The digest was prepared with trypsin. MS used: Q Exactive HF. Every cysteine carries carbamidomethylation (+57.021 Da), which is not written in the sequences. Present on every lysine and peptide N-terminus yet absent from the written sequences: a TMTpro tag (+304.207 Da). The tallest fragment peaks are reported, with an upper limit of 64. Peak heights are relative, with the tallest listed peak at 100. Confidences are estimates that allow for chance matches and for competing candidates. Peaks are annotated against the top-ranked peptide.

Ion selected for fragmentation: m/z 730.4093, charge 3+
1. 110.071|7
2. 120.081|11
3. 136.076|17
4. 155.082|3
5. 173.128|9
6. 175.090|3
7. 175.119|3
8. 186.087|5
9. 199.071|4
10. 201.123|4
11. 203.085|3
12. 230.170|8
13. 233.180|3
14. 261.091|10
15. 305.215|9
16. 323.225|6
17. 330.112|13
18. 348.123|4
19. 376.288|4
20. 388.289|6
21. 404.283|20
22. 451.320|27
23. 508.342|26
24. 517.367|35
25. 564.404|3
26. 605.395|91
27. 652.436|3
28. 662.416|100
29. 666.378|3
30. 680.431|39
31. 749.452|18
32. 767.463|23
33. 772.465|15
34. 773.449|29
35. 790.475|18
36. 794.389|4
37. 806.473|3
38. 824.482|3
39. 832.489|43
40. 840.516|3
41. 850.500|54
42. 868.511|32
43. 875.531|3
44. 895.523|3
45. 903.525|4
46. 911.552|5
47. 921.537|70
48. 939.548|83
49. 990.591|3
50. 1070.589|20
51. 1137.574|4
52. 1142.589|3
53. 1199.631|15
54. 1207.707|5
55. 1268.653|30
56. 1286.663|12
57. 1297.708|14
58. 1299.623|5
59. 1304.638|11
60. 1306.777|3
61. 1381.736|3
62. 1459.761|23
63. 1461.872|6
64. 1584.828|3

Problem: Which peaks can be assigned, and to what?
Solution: immonium Y 136.076 | internal GP 155.082 | internal SI-CO 173.128 | internal AM-CO 175.090 | internal QG 186.087 | internal SI 201.123 | internal AM 203.085 | internal ME 261.091 | intact tag 305.215 | internal MES-H2O 330.112 | internal MES 348.123 | a1 376.288 | b1 404.283 | y1 451.320 | y2 508.342 | b2 517.367 | y3 605.395 | a3 652.436 | y4 662.416 | b3 680.431 | b4-H2O 749.452 | b4 767.463 | y5-NH3 773.449 | y5 790.475 | a5 840.516 | b5-H2O 850.500 | b5 868.511 | a6 911.552 | b6-H2O 921.537 | b6 939.548 | y7 990.591 | b7 1070.589 | b8 1199.631 | b9-H2O 1268.653 | b9 1286.663 | b10-H2O 1381.736 | b12 1584.828

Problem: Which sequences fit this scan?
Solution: VLYSTAMESIQGPGK - 99%